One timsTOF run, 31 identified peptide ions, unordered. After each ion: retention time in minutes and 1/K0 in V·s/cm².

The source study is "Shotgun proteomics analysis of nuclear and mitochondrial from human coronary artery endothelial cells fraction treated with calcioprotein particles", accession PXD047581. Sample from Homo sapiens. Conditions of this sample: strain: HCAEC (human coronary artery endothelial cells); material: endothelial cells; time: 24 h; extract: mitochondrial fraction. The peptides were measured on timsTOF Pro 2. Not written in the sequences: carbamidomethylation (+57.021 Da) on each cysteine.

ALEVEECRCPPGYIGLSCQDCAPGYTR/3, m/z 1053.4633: 31.2 min, 1/K0 1.026
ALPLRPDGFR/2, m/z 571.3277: 21.9 min, 1/K0 0.889
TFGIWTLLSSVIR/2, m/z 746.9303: 54.4 min, 1/K0 1.016
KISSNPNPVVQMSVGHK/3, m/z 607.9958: 15.3 min, 1/K0 0.900
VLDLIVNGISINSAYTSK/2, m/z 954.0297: 45.8 min, 1/K0 1.153
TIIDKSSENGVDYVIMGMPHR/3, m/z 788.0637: 33.8 min, 1/K0 1.024
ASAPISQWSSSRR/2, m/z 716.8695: 12.6 min, 1/K0 0.992
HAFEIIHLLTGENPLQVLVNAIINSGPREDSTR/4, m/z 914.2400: 54.4 min, 1/K0 1.075
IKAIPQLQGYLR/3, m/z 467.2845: 29.7 min, 1/K0 0.755
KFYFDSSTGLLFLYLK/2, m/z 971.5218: 50.9 min, 1/K0 1.186
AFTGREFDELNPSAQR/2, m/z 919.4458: 24.4 min, 1/K0 1.119
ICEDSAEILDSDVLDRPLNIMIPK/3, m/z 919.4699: 49.5 min, 1/K0 1.054
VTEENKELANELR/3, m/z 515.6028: 14.2 min, 1/K0 0.810
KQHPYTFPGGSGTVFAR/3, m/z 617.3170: 20.6 min, 1/K0 0.836
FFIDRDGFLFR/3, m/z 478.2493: 44.0 min, 1/K0 0.768
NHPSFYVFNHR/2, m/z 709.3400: 16.1 min, 1/K0 0.968
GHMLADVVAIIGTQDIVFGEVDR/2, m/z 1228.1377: 51.5 min, 1/K0 1.318
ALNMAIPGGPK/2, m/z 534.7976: 24.8 min, 1/K0 0.842
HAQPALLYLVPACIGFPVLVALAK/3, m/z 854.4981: 53.9 min, 1/K0 0.990
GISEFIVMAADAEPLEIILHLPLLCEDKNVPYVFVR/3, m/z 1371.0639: 54.5 min, 1/K0 1.352
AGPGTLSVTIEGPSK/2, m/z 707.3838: 25.7 min, 1/K0 0.976
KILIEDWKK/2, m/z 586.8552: 15.6 min, 1/K0 0.894
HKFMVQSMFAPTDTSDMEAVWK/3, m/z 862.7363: 41.3 min, 1/K0 0.982
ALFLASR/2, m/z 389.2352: 21.1 min, 1/K0 0.758
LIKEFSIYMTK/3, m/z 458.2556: 29.7 min, 1/K0 0.793
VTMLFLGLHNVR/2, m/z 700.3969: 36.7 min, 1/K0 1.036
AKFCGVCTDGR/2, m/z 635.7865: 9.5 min, 1/K0 0.922
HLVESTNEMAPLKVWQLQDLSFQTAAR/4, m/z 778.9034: 45.0 min, 1/K0 0.991
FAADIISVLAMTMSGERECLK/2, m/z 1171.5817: 52.0 min, 1/K0 1.408
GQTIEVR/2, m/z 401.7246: 9.5 min, 1/K0 0.754
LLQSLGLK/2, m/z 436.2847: 25.4 min, 1/K0 0.795